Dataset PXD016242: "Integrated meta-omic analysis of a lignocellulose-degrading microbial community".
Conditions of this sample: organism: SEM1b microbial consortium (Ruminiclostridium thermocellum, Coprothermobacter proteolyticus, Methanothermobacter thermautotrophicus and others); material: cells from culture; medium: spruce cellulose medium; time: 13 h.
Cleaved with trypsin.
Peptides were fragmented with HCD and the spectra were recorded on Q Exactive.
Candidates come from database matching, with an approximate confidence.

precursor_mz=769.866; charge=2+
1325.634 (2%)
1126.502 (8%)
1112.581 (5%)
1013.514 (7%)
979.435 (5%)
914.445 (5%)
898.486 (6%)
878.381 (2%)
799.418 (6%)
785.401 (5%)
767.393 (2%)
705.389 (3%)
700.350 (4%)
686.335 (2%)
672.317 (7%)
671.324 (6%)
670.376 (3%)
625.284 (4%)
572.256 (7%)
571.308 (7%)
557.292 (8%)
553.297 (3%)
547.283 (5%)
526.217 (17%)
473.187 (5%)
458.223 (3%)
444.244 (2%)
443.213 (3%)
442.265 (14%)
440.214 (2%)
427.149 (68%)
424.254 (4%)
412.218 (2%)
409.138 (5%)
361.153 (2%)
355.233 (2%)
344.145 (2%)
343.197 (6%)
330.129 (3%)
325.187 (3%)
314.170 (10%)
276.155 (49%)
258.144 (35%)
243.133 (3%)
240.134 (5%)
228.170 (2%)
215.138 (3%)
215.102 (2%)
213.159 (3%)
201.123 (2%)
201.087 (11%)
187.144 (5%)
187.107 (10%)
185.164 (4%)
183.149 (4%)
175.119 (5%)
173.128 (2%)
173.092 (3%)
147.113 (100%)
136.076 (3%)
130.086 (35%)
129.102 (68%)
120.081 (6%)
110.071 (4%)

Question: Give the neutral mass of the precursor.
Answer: Subtract 1.00728 from the m/z and multiply the result by 2: 1537.717 Da.

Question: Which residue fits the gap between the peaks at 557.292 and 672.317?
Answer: They sit 115.025 apart, and that matches aspartate (D) (residue mass 115.027).

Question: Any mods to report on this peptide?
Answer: Yes, the peptide bears trioxidation on C11.

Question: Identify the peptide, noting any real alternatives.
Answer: {"DVKVDDIEVVC(triox)EK": "90%"}

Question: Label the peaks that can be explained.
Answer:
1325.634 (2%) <?>
1126.502 (8%) <?>
1112.581 (5%) <b10>
1013.514 (7%) <b9>
979.435 (5%) <?>
914.445 (5%) <b8>
898.486 (6%) <?>
878.381 (2%) <?>
799.418 (6%) <?>
785.401 (5%) <b7>
767.393 (2%) <b7-H2O>
705.389 (3%) <?>
700.350 (4%) <?>
686.335 (2%) <?>
672.317 (7%) <b6>
671.324 (6%) <?>
670.376 (3%) <?>
625.284 (4%) <y5>
572.256 (7%) <?>
571.308 (7%) <?>
557.292 (8%) <b5>
553.297 (3%) <?>
547.283 (5%) <?>
526.217 (17%) <y4>
473.187 (5%) <DDIE internal>
458.223 (3%) <KVDD internal>
444.244 (2%) <?>
443.213 (3%) <VDDI internal>
442.265 (14%) <b4>
440.214 (2%) <?>
427.149 (68%) <y3>
424.254 (4%) <b4-H2O>
412.218 (2%) <?>
409.138 (5%) <y3-H2O>
361.153 (2%) <?>
355.233 (2%) <?>
344.145 (2%) <DDI internal>
343.197 (6%) <b3>
330.129 (3%) <VDD internal>
325.187 (3%) <b3-H2O>
314.170 (10%) <?>
276.155 (49%) <y2>
258.144 (35%) <y2-H2O>
243.133 (3%) <IE internal>
240.134 (5%) <?>
228.170 (2%) <VK internal>
215.138 (3%) <IE-CO internal>
215.102 (2%) <b2>
213.159 (3%) <?>
201.123 (2%) <?>
201.087 (11%) <?>
187.144 (5%) <?>
187.107 (10%) <a2>
185.164 (4%) <?>
183.149 (4%) <?>
175.119 (5%) <?>
173.128 (2%) <?>
173.092 (3%) <?>
147.113 (100%) <y1>
136.076 (3%) <?>
130.086 (35%) <y1-NH3>
129.102 (68%) <y1-H2O>
120.081 (6%) <?>
110.071 (4%) <?>

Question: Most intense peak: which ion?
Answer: The ion y1 accounts for m/z 147.113: the last residue (K), charge 1+.